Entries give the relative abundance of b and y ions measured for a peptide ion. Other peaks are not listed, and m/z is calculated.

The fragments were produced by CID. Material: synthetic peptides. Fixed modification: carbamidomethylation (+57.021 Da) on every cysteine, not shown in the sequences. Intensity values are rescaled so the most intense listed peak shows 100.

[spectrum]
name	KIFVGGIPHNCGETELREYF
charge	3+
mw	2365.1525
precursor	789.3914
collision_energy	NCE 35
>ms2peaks
242.186 <1> b2 | 329.150 <1> y2 | 358.229 <1> b7(2+) | 364.192 <1> y5(2+) | 389.255 <2> b3 | 458.192 <1> y3
475.285 <3> b9(2+) | 479.237 <1> y7(2+) | 488.323 <5> b4 | 532.306 <3> b10(2+) | 545.345 <2> b5 | 572.269 <1> y9(2+)
602.366 <2> b6 | 612.321 <4> b11(2+) | 614.293 <4> y4 | 640.832 <1> b12(2+) | 652.285 <1> y10(2+) | 705.353 <7> b13(2+)
709.306 <3> y11(2+) | 715.450 <15> b7 | 727.377 <11> y5 | 755.877 <2> b14(2+) | 777.836 <6> y12(2+) | 812.503 <2> b8
820.398 <6> b15(2+) | 826.362 <60> y13(2+) | 856.420 <3> y6 | 876.941 <1> b16(2+) | 882.904 <2> y14(2+) | 911.415 <9> y15(2+)
939.926 <50> y16(2+) | 949.562 <5> b9 | 954.991 <1> b17(2+) | 957.468 <8> y7 | 989.460 <19> y17(2+) | 1019.512 <2> b18(2+)
1062.994 <100> y18(2+) | 1086.510 <2> y8 | 1101.044 <4> b19(2+) | 1119.536 <54> y19(2+) | 1143.532 <6> y9 | 1223.635 <1> b11
1303.562 <4> y10 | 1417.605 <6> y11 | 1554.664 <1> y12 | 1639.790 <1> b15 | 1651.717 <7> y13 | 1878.844 <1> y16

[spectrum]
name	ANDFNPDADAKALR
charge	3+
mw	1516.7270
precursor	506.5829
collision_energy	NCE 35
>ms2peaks
175.119 <1> y1 | 186.087 <7> b2 | 244.171 <1> y4(2+) | 279.690 <6> y5(2+) | 288.203 <1> y2 | 301.114 <10> b3
337.203 <1> y6(2+) | 359.240 <2> y3 | 372.722 <7> y7(2+) | 430.235 <2> y8(2+) | 448.183 <4> b4 | 478.762 <100> y9(2+)
487.335 <1> y4 | 535.783 <56> y10(2+) | 558.372 <1> y5 | 562.226 <5> b5 | 580.254 <1> b11(2+) | 609.317 <41> y11(2+)
659.278 <1> b6 | 666.831 <84> y12(2+) | 672.315 <1> b13(2+) | 673.399 <1> y6 | 723.852 <7> y13(2+) | 744.436 <1> y7
774.305 <1> b7 | 845.342 <1> b8 | 859.463 <1> y8 | 956.516 <1> y9 | 960.369 <1> b9 | 1031.406 <1> b10
1070.559 <1> y10 | 1159.501 <1> b11

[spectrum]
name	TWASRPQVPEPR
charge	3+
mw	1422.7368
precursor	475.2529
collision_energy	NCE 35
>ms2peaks
136.589 <1> y2(2+) | 175.119 <1> y1 | 201.111 <1> y3(2+) | 249.637 <1> y4(2+) | 272.172 <6> y2 | 288.134 <17> b2
299.171 <1> y5(2+) | 301.656 <1> b5(2+) | 350.182 <1> b6(2+) | 359.171 <2> b3 | 363.201 <1> y6(2+) | 401.214 <1> y3
411.727 <1> y7(2+) | 414.212 <1> b7(2+) | 446.203 <1> b4 | 463.746 <4> b8(2+) | 489.778 <1> y8(2+) | 498.267 <3> y4
512.272 <1> b9(2+) | 533.294 <9> y9(2+) | 568.812 <100> y10(2+) | 576.793 <2> b10(2+) | 597.336 <1> y5 | 602.305 <1> b5
625.320 <1> b11(2+) | 661.852 <1> y11(2+) | 699.357 <1> b6 | 725.394 <1> y6 | 822.447 <1> y7 | 827.416 <1> b7
926.484 <1> b8

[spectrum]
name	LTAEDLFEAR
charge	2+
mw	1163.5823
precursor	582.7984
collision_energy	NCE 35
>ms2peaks
175.119 <3> y1 | 215.139 <22> b2 | 246.156 <16> y2 | 286.176 <1> b3 | 318.179 <1> y5(2+) | 375.199 <29> y3
415.219 <11> b4 | 440.214 <1> y7(2+) | 475.733 <11> y8(2+) | 522.267 <59> y4 | 526.256 <13> y9(2+) | 530.246 <14> b5
635.351 <22> y5 | 643.330 <15> b6 | 750.378 <46> y6 | 790.398 <9> b7 | 879.421 <30> y7 | 919.441 <7> b8
950.458 <100> y8 | 990.478 <3> b9 | 1051.505 <10> y9

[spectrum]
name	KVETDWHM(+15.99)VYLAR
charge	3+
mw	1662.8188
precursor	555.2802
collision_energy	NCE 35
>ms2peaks
175.119 <1> y1 | 179.110 <1> b3(2+) | 180.124 <1> y3(2+) | 228.171 <1> b2 | 246.156 <1> y2 | 261.655 <1> y4(2+)
287.148 <1> b5(2+) | 311.190 <1> y5(2+) | 357.213 <1> b3 | 359.240 <3> y3 | 380.187 <1> b6(2+) | 384.707 <2> y6(2+)
448.717 <11> b7(2+) | 453.237 <10> y7(2+) | 458.261 <1> b4 | 522.234 <24> b8(2+) | 522.303 <24> y4 | 546.276 <100> y8(2+)
571.769 <3> b9(2+) | 573.288 <43> b5 | 603.790 <1> y9(2+) | 621.372 <14> y5 | 653.300 <2> b10(2+) | 654.314 <10> y10(2+)
709.842 <9> b11(2+) | 718.835 <31> y11(2+) | 745.361 <2> b12(2+) | 759.367 <5> b6 | 768.369 <78> y12(2+) | 768.407 <78> y6
896.426 <2> b7 | 905.466 <2> y7 | 1043.462 <1> b8 | 1091.546 <1> y8 | 1142.530 <1> b9 | 1206.572 <1> y9
1307.620 <1> y10

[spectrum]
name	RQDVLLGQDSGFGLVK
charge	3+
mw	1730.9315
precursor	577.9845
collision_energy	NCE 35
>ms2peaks
246.181 <13> y2 | 250.135 <1> b4(2+) | 285.167 <1> b2 | 306.677 <6> b5(2+) | 310.692 <1> y6(2+) | 354.208 <2> y7(2+)
359.265 <6> y3 | 363.219 <32> b6(2+) | 391.730 <28> b7(2+) | 400.194 <5> b3 | 411.721 <4> y8(2+) | 416.287 <15> y4
455.759 <43> b8(2+) | 475.751 <31> y9(2+) | 499.262 <16> b4 | 504.261 <79> y10(2+) | 513.272 <60> b9(2+) | 556.788 <59> b10(2+)
560.803 <36> y11(2+) | 563.355 <15> y5 | 585.299 <1> b11(2+) | 612.346 <76> b5 | 617.346 <5> y12(2+) | 620.377 <35> y6
658.833 <22> b12(2+) | 666.880 <1> y13(2+) | 687.344 <19> b13(2+) | 707.409 <51> y7 | 724.393 <3> y14(2+) | 725.430 <78> b6
743.886 <63> b14(2+) | 782.452 <24> b7 | 788.422 <1> y15(2+) | 793.420 <100> b15(2+) | 822.436 <59> y8 | 910.510 <3> b8
950.494 <15> y9 | 1007.516 <27> y10 | 1025.537 <1> b9 | 1120.600 <3> y11

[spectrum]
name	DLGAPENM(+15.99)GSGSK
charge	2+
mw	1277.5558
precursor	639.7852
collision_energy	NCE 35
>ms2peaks
229.118 <7> b2 | 234.145 <1> y2 | 286.140 <20> b3 | 291.166 <1> y3 | 357.177 <30> b4 | 378.198 <1> y4
413.174 <1> y8(2+) | 435.220 <3> y5 | 454.230 <1> b5 | 461.700 <41> y9(2+) | 497.219 <6> y10(2+) | 525.730 <30> y11(2+)
582.255 <10> y6 | 582.272 <10> y12(2+) | 583.272 <4> b6 | 696.298 <4> y7 | 697.315 <2> b7 | 825.341 <1> y8
844.351 <1> b8 | 901.372 <1> b9 | 922.393 <100> y9 | 988.404 <1> b10 | 993.431 <2> y10 | 1045.426 <1> b11
1050.452 <6> y11 | 1132.458 <6> b12

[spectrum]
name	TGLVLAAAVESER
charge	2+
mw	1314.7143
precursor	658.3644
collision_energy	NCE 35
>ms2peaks
272.160 <19> b3 | 304.162 <16> y2 | 371.229 <29> b4 | 381.193 <1> y7(2+) | 391.194 <64> y3 | 416.712 <1> y8(2+)
473.254 <1> y9(2+) | 484.313 <44> b5 | 520.236 <70> y4 | 522.788 <5> y10(2+) | 555.350 <46> b6 | 579.330 <5> y11(2+)
619.305 <83> y5 | 626.387 <51> b7 | 690.342 <81> y6 | 697.424 <53> b8 | 761.379 <100> y7 | 796.493 <62> b9
832.416 <97> y8 | 925.535 <55> b10 | 945.500 <83> y9 | 1012.567 <19> b11 | 1044.568 <22> y10 | 1141.610 <6> b12
1157.652 <1> y11

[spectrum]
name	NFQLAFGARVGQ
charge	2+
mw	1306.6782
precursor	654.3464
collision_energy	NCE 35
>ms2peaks
204.098 <5> y2 | 262.119 <7> b2 | 294.167 <4> y6(2+) | 303.166 <24> y3 | 390.177 <29> b3 | 403.219 <1> y8(2+)
459.267 <53> y4 | 503.261 <71> b4 | 503.267 <71> b9(2+) | 523.791 <18> y10(2+) | 530.305 <27> y5 | 552.801 <23> b10(2+)
574.298 <51> b5 | 581.312 <42> b11(2+) | 587.326 <93> y6 | 597.325 <11> y11(2+) | 721.367 <46> b6 | 734.394 <100> y7
778.388 <12> b7 | 805.432 <73> y8 | 849.425 <34> b8 | 918.516 <35> y9 | 1005.526 <82> b9 | 1046.574 <23> y10
1104.595 <40> b10 | 1161.616 <21> b11 | 1193.643 <1> y11

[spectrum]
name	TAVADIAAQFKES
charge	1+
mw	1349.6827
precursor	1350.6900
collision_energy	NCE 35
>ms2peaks
458.225 <2> b5 | 510.256 <3> y4 | 571.309 <5> b6 | 638.314 <6> y5 | 642.346 <7> b7 | 709.352 <12> y6
713.383 <8> b8 | 780.389 <12> y7 | 841.441 <16> b9 | 893.473 <20> y8 | 988.510 <28> b10 | 1008.500 <7> y9
1079.537 <7> y10 | 1116.605 <7> b11 | 1178.605 <7> y11 | 1245.647 <100> b12 | 1249.642 <1> y12

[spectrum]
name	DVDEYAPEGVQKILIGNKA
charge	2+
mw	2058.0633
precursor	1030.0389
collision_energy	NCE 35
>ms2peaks
330.130 <3> b3 | 332.193 <1> y3 | 389.214 <15> y4 | 459.172 <6> b4 | 502.298 <12> y5 | 542.348 <2> y10(2+)
570.859 <2> y11(2+) | 615.382 <16> y6 | 622.235 <9> b5 | 635.380 <1> y12(2+) | 666.309 <2> b12(2+) | 683.906 <26> y13(2+)
693.273 <16> b6 | 719.425 <15> y14(2+) | 722.851 <1> b13(2+) | 728.466 <8> y7 | 779.393 <2> b14(2+) | 790.325 <1> b7
800.956 <18> y15(2+) | 835.935 <1> b15(2+) | 856.561 <20> y8 | 865.478 <41> y16(2+) | 919.368 <3> b8 | 921.468 <3> b17(2+)
922.991 <7> y17(2+) | 972.525 <45> y18(2+) | 976.389 <7> b9 | 984.620 <12> y9 | 985.515 <9> b18(2+) | 1075.458 <7> b10
1083.688 <3> y10 | 1140.710 <23> y11 | 1203.516 <3> b11 | 1269.753 <4> y12 | 1331.611 <4> b12 | 1366.805 <100> y13
1437.842 <22> y14 | 1444.695 <17> b13 | 1557.780 <13> b14 | 1600.906 <4> y15 | 1670.864 <24> b15 | 1727.885 <2> b16
1729.948 <1> y16 | 1841.928 <5> b17 | 1844.975 <1> y17